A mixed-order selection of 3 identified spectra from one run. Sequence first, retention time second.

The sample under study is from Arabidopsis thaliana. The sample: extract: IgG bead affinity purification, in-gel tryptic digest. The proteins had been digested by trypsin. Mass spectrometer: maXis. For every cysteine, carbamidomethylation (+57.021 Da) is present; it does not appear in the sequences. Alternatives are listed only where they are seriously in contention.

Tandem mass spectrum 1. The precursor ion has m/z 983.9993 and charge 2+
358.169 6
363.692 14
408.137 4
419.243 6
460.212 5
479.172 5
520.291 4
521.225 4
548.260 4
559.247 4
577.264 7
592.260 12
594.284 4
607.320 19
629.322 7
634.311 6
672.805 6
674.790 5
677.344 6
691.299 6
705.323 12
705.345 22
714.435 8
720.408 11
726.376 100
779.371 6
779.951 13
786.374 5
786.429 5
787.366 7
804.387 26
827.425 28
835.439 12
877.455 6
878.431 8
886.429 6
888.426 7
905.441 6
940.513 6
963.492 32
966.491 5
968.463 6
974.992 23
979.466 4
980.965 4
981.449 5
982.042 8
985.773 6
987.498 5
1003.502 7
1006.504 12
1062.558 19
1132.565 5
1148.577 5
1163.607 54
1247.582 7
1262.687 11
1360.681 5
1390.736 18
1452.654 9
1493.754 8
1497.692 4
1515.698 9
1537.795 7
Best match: IGDGSFQVTVQDISTMLR - 0.99
Identified fragments: 419.243 = y3, 520.291 = y4, 559.247 = b6-18, 577.264 = b6, 607.320 = y5, 705.323 = b7, 720.408 = y6, 786.374 = b8-18, 787.366 = b8-17, 804.387 = b8, 835.439 = y7, 888.426 = b9-17, 905.441 = b9, 963.492 = y8, 974.992 = parent-18^2, 1062.558 = y9, 1132.565 = b11, 1163.607 = y10, 1247.582 = b12, 1262.687 = y11, 1360.681 = b13, 1390.736 = y12, 1537.795 = y13
RT: 70.7 min

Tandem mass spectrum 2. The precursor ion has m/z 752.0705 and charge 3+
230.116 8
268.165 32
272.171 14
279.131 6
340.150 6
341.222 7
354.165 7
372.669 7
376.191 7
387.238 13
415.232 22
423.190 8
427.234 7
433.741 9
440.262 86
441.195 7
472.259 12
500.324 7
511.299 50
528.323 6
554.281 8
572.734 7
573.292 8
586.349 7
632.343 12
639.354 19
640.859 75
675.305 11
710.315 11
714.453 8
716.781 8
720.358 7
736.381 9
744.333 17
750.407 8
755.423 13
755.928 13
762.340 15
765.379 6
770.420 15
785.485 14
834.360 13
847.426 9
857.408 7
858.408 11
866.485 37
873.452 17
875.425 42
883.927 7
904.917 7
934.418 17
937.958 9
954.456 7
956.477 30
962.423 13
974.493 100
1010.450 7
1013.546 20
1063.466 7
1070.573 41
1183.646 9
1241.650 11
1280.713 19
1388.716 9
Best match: TPSFNQSLVPLGFLNQAPAPR - 0.99
Identified fragments: 268.165 = internal-PLG, 272.171 = y2, 415.232 = internal-PLGF, 433.741 = y8^2, 440.262 = y4, 511.299 = y5, 632.343 = y12-17^2, 639.354 = y6, 640.859 = y12^2, 675.305 = b6, 736.381 = y7-17, 744.333 = b7-18, 762.340 = b7, 847.426 = a8, 857.408 = b8-18, 858.408 = b8-17, 866.485 = y8, 875.425 = b8, 956.477 = b9-18, 974.493 = b9, 1013.546 = y9, 1070.573 = y10, 1183.646 = y11, 1241.650 = b12, 1280.713 = y12, 1388.716 = b13
RT: 65.0 min

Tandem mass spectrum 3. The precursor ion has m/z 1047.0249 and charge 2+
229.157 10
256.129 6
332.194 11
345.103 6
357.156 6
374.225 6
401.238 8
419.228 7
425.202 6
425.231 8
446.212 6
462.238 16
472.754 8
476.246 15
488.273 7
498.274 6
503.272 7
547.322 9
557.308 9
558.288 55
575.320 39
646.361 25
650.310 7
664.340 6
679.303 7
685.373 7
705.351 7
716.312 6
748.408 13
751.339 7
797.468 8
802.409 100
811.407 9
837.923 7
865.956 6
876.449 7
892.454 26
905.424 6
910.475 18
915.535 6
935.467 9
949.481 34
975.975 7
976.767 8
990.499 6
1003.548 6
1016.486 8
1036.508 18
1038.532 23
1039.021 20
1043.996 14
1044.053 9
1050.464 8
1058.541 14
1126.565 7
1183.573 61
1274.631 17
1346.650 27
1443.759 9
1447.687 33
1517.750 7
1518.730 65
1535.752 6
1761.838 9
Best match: AIFSGVATYFSFPFPENAK - 0.99
Identified fragments: 332.194 = b3, 419.228 = b4, 476.246 = b5, 547.322 = a6, 557.308 = b6-18, 558.288 = y5, 575.320 = b6, 646.361 = b7, 705.351 = y6, 751.339 = y13-17^2, 802.409 = y7, 837.923 = y15^2, 892.454 = b9-18, 910.475 = b9, 949.481 = y8, 1036.508 = y9, 1126.565 = b11-18, 1183.573 = y10, 1346.650 = y11, 1447.687 = y12, 1517.750 = b14-18, 1518.730 = y13, 1535.752 = b14, 1761.838 = b16
RT: 72.1 min